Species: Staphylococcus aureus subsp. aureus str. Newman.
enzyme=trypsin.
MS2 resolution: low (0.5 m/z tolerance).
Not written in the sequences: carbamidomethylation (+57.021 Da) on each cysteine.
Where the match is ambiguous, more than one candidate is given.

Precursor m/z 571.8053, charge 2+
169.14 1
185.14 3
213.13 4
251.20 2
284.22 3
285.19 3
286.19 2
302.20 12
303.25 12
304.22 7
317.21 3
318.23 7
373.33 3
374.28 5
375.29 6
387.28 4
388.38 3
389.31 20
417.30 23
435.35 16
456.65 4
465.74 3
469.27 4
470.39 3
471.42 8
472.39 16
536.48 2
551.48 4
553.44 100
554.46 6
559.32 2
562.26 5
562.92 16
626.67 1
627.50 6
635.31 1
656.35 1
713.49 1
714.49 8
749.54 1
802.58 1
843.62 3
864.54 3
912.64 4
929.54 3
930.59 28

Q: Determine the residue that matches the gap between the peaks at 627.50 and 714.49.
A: Subtraction gives 86.99, which matches the residue mass of serine (S) (87.03).

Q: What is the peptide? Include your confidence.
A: IVSESGTGAGVR(+10.01), almost certain

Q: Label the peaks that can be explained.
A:
284.22,y2
469.27,y5
627.50,y7
714.49,y8
843.62,y9
930.59,y10
213.13,b2
802.58,b9
553.44,y6-NH3
912.64,y10-H2O
713.49,b8-H2O
562.92,prec-H2O++
554.46,y6-NH3 13C